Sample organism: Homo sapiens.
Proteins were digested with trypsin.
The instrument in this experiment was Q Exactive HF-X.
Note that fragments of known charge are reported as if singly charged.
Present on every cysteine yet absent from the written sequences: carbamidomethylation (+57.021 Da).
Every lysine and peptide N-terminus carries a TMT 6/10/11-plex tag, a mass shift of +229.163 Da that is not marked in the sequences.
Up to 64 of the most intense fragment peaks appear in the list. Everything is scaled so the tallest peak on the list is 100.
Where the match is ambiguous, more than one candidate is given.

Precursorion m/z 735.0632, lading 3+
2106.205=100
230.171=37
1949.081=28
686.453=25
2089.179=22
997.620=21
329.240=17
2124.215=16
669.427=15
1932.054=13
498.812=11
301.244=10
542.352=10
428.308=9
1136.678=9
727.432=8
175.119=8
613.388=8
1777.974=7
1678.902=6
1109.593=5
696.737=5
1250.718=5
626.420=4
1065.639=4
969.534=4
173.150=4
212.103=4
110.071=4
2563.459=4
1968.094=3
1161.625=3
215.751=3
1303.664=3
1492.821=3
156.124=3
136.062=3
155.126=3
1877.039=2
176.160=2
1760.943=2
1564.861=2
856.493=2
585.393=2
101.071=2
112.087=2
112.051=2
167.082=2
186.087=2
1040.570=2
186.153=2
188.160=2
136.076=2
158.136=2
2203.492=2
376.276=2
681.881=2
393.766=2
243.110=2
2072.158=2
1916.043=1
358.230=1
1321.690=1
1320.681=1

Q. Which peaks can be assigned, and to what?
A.
y1+ +R 175.119
y4+ +PGK 686.453
y7++ +PNV 498.812
b1+ +V 329.240
b2+ +V 428.308
b3+ +N 542.352
b4+ +A 613.388
b5+ +N 727.432
b7+ +QN 969.534
b8+ +A 1040.570
y4-NH3+ 669.427
y8-H3PO4+ 1065.639
y9-H3PO4+ 1136.678
y10-H3PO4+ 1250.718
y12-H3PO4+ 1492.821
b9-H3PO4+ 1109.593
b11-H3PO4+ 1320.681
a1+ 301.244
a4+ 585.393
imm(Q) 101.071
imm(R-NH3) 112.087
cleaved tag 230.171
b11-H3PO4+ iso1 1321.690

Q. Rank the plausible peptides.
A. VVNANQNAS[+79.9663]PNVPGKR (99%)

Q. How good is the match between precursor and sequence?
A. Theoretical m/z 735.0631; mass error +0.1 ppm.

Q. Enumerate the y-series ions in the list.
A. y1, y4 and y7.